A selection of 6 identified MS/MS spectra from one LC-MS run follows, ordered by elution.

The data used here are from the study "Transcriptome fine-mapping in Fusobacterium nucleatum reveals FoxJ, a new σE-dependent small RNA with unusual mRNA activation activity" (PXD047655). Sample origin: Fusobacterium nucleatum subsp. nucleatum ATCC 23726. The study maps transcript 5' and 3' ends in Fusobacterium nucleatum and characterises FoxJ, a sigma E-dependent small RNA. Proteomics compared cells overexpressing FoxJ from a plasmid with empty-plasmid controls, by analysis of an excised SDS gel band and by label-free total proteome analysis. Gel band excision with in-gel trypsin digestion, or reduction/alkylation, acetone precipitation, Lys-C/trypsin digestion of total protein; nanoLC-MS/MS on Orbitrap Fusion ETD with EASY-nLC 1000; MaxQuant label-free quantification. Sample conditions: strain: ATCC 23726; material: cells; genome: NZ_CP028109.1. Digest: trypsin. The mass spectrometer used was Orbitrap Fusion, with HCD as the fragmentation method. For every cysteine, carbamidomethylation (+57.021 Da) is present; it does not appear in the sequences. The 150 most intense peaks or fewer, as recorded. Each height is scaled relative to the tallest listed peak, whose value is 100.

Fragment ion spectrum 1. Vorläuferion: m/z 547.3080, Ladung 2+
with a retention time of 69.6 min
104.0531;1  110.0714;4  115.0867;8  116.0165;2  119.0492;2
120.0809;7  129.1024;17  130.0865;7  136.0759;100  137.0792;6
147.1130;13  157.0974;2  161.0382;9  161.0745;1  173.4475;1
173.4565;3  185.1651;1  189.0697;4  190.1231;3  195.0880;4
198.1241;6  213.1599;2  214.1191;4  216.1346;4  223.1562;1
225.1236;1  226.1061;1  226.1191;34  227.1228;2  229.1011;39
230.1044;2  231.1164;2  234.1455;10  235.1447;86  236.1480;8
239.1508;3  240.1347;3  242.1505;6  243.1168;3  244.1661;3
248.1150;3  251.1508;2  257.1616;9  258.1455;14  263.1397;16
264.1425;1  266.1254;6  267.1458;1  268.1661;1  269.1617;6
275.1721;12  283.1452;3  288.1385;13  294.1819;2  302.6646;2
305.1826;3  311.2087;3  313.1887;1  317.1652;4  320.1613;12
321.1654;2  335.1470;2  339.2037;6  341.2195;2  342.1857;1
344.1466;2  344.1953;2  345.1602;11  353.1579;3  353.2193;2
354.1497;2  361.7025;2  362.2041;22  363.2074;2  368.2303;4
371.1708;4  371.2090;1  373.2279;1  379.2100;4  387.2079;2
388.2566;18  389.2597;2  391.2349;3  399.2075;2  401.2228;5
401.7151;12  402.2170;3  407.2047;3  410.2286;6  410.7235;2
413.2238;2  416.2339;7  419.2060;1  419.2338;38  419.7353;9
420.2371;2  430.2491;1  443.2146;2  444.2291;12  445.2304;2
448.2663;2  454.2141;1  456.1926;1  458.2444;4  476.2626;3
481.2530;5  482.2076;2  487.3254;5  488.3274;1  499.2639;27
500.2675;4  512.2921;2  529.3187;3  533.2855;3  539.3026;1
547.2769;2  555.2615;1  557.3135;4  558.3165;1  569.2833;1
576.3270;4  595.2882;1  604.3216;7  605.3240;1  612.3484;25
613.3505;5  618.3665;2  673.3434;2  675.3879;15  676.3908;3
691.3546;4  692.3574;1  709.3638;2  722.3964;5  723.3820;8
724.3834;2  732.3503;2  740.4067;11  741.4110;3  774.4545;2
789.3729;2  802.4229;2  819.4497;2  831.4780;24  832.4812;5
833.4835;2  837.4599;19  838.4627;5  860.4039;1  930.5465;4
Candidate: YVGVGMVIQK
ID confidence: almost certain
Precursor error: +1.2 ppm | Bond coverage: 9 of 9 | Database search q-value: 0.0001 | Protein: Peptidase, S41 family (ctpA, D5RD53)
Labelled peaks: y1 (147.11), y2 (275.17), y3 (388.26), y4 (487.33), y5 (618.37), y6 (675.39), y7 (774.45), y8 (831.48), y9 (930.55), b2 (263.14), b3 (320.16), b4 (419.23), b8 (819.45), y1-H2O (129.10), y1-NH3 (130.09), y2-H2O (257.16), y2-NH3 (258.15), b4-H2O (401.22), b5-H2O (458.24), a2 (235.14), a4 (391.23), internal VG (157.10), internal GM-CO (161.07), internal VI-CO (185.17), internal GM (189.07), internal VI (213.16), internal GVG (214.12), internal MV (231.12), internal IQ (242.15), internal VGM (288.14), internal VGVG (313.19), internal VIQ (341.22), internal GVGM (345.16), internal VGMV (387.21), immonium M (104.05), immonium Y (136.08), immonium Y 13C (137.08), a2 13C (236.15), b2 13C (264.14), b3 13C (321.17), y3 13C (389.26), b4 13C (420.24), y4 13C (488.33), y6 13C (676.39), y8 13C (832.48), y8 13C2 (833.48)

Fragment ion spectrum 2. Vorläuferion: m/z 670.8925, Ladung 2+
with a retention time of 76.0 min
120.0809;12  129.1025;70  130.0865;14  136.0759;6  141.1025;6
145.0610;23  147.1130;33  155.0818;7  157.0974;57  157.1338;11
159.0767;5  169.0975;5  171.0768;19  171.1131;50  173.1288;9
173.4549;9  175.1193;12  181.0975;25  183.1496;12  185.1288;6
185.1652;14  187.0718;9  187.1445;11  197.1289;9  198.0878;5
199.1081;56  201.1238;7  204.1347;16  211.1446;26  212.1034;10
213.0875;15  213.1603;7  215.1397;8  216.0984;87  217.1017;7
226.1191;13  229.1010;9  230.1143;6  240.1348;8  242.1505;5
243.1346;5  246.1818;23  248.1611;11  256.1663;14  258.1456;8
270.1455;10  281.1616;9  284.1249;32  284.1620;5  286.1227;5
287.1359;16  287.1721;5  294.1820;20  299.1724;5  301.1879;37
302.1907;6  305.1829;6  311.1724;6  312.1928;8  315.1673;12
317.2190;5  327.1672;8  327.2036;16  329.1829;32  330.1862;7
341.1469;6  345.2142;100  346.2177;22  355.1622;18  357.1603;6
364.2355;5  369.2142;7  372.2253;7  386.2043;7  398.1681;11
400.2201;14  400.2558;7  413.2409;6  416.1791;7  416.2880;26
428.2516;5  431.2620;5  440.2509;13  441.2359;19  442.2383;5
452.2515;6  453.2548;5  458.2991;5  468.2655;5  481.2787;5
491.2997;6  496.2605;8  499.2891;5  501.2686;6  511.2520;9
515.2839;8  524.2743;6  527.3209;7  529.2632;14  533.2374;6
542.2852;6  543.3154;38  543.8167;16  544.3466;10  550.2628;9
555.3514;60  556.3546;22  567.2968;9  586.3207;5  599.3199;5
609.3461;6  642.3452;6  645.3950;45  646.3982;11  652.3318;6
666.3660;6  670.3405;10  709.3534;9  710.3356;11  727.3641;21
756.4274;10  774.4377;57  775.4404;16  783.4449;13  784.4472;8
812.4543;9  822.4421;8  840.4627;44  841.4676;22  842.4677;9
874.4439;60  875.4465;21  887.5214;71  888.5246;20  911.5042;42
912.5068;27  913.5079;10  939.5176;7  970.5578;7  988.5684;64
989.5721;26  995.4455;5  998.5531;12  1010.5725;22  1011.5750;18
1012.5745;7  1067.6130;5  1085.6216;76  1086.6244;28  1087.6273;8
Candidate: GVVPTIETQGIVK
ID confidence: almost certain
Precursor error: -0.5 ppm | Bond coverage: 10 of 12 | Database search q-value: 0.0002 | Protein: Lipoprotein releasing system, transmembrane protein, LolC/E family (lolE, D5RAJ0)
Labelled peaks: y1 (147.11), y2 (246.18), y4 (416.29), y5 (544.35), y6 (645.40), y7 (774.44), y8 (887.52), y9 (988.57), y10 (1085.62), y10++ (543.32), b2 (157.10), b3 (256.17), y1-NH3 (130.09), y5-NH3 (527.32), y7-H2O (756.43), y9-H2O (970.56), y10-H2O (1067.61), a2 (129.10), internal TQG (287.14), internal PTI-H2O (294.18), internal QGI (299.17), internal PTI (312.19), internal TQGI (400.22), internal ETQG (416.18), internal PTIE (441.24), internal PTIET (542.29), internal PTIETQ (670.34), internal PTIE 13C (442.24), y10++ 13C (543.82), y6 13C (646.40), y7 13C (775.44), y8 13C (888.52), y9 13C (989.57), y10 13C (1086.62), y10 13C2 (1087.63)

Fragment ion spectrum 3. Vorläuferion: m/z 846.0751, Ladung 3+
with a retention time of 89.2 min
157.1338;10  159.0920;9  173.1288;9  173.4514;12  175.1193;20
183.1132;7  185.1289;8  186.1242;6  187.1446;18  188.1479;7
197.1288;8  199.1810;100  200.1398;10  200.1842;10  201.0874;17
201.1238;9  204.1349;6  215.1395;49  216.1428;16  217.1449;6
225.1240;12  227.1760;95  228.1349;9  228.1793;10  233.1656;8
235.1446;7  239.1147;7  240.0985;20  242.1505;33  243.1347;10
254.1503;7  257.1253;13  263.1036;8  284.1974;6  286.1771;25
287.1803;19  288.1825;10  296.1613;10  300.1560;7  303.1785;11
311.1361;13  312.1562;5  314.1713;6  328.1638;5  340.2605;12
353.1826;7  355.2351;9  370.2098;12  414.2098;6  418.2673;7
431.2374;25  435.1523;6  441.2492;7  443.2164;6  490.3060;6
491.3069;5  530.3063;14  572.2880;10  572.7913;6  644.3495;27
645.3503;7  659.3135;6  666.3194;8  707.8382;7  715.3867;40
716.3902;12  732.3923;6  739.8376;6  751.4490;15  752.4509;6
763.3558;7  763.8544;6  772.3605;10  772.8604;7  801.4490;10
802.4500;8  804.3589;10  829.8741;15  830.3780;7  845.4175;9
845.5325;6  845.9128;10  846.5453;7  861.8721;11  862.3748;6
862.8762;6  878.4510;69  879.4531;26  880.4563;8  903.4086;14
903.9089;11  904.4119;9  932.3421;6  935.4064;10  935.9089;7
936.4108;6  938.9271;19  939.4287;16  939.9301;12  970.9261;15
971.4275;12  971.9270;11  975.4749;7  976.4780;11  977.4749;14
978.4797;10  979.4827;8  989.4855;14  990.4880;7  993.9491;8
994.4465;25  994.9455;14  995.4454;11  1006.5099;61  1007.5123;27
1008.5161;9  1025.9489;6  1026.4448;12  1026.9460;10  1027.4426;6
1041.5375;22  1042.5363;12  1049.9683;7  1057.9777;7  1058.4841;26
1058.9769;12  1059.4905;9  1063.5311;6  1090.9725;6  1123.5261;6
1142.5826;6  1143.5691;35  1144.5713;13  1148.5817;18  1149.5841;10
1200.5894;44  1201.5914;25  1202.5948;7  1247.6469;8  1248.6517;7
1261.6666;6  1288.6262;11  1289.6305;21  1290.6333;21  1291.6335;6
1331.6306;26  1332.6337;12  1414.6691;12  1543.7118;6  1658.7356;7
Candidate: ILLQQAFDEM[Oxidation]MGHQYANVQQR
ID confidence: almost certain
Precursor error: +1.4 ppm | Bond coverage: 18 of 20 | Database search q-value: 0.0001 | Protein: Autotransporter beta-domain protein (HMPREF0397_1283, D5RDJ8)
Labelled peaks: y1 (175.12), y2 (303.18), y3 (431.24), y4 (530.31), y5 (644.35), y6 (715.39), y7 (878.45), y8 (1006.51), y9 (1143.57), y9++ (572.29), y10 (1200.59), y11 (1331.63), y11++ (666.32), y12++ (739.84), y13++ (804.36), y14++ (861.87), y15++ (935.41), y16++ (970.93), b2 (227.18), b3 (340.26), y3-NH3 (414.21), y8-NH3 (989.49), y12-CH4SO (1414.67), y12-CH4SO++ (707.84), y13-CH4SO (1543.71), y13-CH4SO++ (772.36), y14-CH4SO (1658.74), y14-CH4SO++ (829.87), y15-CH4SO++ (903.41), y16-CH4SO++ (938.93), y17-H2O++ (1025.95), y17-NH3++ (1026.44), b9-NH3 (1041.54), a2 (199.18), internal VQ-CO (200.14), internal VQ (228.13), internal LQ (242.15), internal QQ (257.13), internal FD (263.10), internal QQA (328.16), internal LLQ (355.24), internal LQQ (370.21), internal LQQA (441.25), a2 13C (200.18), b2 13C (228.18), y9++ 13C (572.79), y5 13C (645.35), y6 13C (716.39), y13-CH4SO++ 13C (772.86), y14-CH4SO++ 13C (830.38), y14++ 13C (862.37), y14++ 13C2 (862.88), y7 13C (879.45), y7 13C2 (880.46), y15-CH4SO++ 13C (903.91), y15-CH4SO++ 13C2 (904.41), y15++ 13C (935.91), y15++ 13C2 (936.41), y16-CH4SO++ 13C (939.43), y16-CH4SO++ 13C2 (939.93), y16++ 13C (971.43), y16++ 13C2 (971.93), y8-NH3 13C (990.49), y8 13C (1007.51), y8 13C2 (1008.52), y17-NH3++ 13C (1026.95), y17-NH3++ 13C2 (1027.44), b9-NH3 13C (1042.54), y9 13C (1144.57), y10 13C (1201.59), y10 13C2 (1202.59), y11 13C (1332.63)

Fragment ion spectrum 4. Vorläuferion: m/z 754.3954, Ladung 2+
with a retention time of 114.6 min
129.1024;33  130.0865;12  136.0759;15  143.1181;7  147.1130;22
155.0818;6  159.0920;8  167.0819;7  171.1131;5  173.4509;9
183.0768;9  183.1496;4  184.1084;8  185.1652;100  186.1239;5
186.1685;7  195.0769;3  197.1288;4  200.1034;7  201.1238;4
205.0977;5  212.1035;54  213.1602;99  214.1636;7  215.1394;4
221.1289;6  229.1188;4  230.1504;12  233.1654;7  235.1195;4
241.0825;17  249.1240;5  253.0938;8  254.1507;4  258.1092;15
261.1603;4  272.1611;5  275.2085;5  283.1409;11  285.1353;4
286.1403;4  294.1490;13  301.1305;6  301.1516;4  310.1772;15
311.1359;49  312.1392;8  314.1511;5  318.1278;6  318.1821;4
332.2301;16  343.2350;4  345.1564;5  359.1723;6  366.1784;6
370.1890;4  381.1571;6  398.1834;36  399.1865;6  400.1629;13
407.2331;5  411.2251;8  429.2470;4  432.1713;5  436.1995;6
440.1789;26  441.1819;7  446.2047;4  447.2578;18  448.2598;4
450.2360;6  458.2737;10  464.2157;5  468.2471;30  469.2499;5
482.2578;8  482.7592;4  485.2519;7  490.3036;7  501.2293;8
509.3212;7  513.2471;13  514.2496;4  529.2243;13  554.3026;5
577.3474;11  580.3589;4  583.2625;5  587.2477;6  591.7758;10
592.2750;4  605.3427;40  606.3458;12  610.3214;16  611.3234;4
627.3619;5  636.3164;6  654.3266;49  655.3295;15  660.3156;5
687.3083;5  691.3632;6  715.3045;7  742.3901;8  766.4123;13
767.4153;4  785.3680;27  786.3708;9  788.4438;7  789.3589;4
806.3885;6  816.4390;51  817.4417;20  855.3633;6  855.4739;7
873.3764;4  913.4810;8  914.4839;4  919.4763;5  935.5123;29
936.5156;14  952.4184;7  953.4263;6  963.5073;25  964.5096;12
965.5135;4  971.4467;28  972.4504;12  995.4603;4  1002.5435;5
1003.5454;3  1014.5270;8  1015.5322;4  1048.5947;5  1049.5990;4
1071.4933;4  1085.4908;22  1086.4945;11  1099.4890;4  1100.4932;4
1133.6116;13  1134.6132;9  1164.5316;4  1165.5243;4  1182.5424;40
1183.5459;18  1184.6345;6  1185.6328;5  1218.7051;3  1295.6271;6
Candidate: VLLPNWMWGTYK
ID confidence: almost certain
Precursor error: +4.6 ppm | Bond coverage: 10 of 11 | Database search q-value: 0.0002 | Protein: Aminotransferase (HMPREF0397_0747, D5RC12)
Labelled peaks: y1 (147.11), y2 (310.18), y3 (411.23), y4 (468.25), y5 (654.33), y6 (785.37), y7 (971.45), y8 (1085.49), y9 (1182.54), y9++ (591.78), y10 (1295.63), b2 (213.16), y1-H2O (129.10), y1-NH3 (130.09), y4-H2O (450.24), y5-H2O (636.32), y9-H2O (1164.53), y9-NH3++ (583.26), a2 (185.17), internal WGT (345.16), internal PNW (398.18), internal NWM (432.17), internal PNWM (529.22), internal PNWMW (715.30), immonium Y (136.08), immonium W (159.09), a2 13C (186.17), b2 13C (214.16), internal PNW 13C (399.19), y4 13C (469.25), y9++ 13C (592.28), y5 13C (655.33), y6 13C (786.37), y7 13C (972.45), y8 13C (1086.49), y9 13C (1183.55)

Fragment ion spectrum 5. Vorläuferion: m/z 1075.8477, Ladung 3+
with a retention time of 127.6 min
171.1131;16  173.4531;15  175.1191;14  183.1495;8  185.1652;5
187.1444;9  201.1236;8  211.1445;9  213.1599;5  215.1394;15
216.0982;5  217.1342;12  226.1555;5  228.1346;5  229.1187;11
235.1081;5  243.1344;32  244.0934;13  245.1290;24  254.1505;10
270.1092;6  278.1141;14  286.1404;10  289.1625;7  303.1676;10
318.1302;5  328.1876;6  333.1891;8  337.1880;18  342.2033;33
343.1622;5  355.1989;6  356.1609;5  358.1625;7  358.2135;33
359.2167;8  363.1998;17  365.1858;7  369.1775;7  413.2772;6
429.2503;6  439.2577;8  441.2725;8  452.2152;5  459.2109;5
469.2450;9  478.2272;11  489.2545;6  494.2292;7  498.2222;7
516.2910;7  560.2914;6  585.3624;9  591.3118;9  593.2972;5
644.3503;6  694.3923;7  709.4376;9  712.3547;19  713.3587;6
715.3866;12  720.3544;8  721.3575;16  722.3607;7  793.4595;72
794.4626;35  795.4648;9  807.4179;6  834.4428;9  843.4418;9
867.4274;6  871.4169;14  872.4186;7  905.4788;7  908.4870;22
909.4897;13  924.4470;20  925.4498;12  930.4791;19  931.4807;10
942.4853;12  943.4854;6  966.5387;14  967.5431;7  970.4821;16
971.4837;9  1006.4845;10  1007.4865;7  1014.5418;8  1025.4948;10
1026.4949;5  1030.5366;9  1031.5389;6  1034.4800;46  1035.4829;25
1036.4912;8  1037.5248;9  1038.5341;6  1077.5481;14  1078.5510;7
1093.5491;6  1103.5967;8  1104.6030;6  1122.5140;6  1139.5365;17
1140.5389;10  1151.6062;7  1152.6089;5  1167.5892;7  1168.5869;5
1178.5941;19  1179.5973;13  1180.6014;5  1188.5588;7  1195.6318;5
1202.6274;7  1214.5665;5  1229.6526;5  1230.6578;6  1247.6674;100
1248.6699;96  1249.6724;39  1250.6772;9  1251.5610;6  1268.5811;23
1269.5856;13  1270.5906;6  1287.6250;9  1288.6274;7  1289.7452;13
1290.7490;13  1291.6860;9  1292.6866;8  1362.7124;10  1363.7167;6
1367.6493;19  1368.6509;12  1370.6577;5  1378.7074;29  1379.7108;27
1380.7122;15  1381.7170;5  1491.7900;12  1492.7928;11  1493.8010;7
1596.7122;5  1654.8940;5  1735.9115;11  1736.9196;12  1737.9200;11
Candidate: RM[Oxidation]YLAGYYPGVTIEDIVENTGFEIDTSR
ID confidence: almost certain
Precursor error: -3.8 ppm | Bond coverage: 15 of 27 | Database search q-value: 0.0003 | Protein: Glutaconate CoA-transferase subunit B (gctB, D5RC24)
Labelled peaks: y1 (175.12), y3 (363.20), y4 (478.23), y5 (591.31), y6 (720.35), y7 (867.43), y8 (924.45), y9 (1025.49), y10 (1139.54), y11 (1268.58), y12 (1367.65), b7 (871.42), b8 (1034.48), b10 (1188.56), b11 (1287.63), y10-NH3 (1122.51), y11-NH3 (1251.56), b4-CH4SO (516.29), b6-CH4SO (644.35), b7-CH4SO (807.42), b12-H2O (1370.66), b17-H2O++ (970.48), a8 (1006.48), internal PGV (254.15), internal DIV (328.19), internal IVE (342.20), internal VEN (343.16), internal PGVT (355.20), internal IED (358.16), internal TIED (459.21), b7 13C (872.42), y8 13C (925.45), a8 13C (1007.49), y9 13C (1026.49), b8 13C (1035.48), b8 13C2 (1036.49), y10 13C (1140.54), y11 13C (1269.59), y11 13C2 (1270.59), b11 13C (1288.63), y12 13C (1368.65)

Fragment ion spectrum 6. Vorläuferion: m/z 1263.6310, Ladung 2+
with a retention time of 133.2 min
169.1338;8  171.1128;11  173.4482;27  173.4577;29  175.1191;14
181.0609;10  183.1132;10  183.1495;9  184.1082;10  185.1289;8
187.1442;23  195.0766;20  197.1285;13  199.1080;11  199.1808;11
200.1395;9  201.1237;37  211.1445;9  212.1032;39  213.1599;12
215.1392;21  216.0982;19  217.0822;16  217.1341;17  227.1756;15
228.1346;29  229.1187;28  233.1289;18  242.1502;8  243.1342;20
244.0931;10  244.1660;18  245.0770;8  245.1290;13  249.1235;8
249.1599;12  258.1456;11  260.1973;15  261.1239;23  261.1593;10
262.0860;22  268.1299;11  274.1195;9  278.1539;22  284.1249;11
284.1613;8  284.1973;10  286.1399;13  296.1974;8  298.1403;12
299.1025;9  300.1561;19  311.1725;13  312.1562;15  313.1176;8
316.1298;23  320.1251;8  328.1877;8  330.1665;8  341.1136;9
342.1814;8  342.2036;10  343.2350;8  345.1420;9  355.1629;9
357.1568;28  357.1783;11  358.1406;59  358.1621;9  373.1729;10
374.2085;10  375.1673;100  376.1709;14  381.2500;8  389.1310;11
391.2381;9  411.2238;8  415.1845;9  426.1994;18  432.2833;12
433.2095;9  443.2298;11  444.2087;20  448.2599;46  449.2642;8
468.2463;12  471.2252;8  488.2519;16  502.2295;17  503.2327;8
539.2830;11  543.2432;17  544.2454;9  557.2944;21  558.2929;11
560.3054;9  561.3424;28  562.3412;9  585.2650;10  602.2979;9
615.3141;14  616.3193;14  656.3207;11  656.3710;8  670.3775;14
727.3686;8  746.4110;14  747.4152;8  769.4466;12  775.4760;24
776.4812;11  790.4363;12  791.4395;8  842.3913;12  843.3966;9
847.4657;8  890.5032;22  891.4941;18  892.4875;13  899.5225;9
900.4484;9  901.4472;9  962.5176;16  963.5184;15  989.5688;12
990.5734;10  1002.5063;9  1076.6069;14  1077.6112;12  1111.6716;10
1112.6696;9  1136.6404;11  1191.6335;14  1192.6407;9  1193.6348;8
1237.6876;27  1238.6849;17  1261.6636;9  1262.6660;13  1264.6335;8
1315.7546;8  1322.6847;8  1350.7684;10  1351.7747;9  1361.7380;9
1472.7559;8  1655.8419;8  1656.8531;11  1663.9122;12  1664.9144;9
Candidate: NPYINNSDEEITFVDTLLGLMK
ID confidence: almost certain
Precursor error: +4.5 ppm | Bond coverage: 14 of 21 | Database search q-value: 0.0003 | Protein: ATPase (HMPREF0397_1994, D5RFK9)
Labelled peaks: y2 (278.15), y3 (391.24), y4 (448.26), y5 (561.34), y7 (775.48), y8 (890.50), y9 (989.57), y10 (1136.64), y11 (1237.69), y12 (1350.77), b2 (212.10), b3 (375.17), b4 (488.25), b5 (602.30), y2-NH3 (261.12), y3-NH3 (374.21), b2-NH3 (195.08), b3-H2O (357.16), b3-NH3 (358.14), b4-NH3 (471.23), b5-NH3 (585.27), a2 (184.11), internal LLG (284.20), internal DTL-H2O (312.16), internal DTL (330.17), b3-H2O 13C (358.16), b3 13C (376.17), y4 13C (449.26), y5 13C (562.34), y7 13C (776.48), y9 13C (990.57), y11 13C (1238.68), y12 13C (1351.77)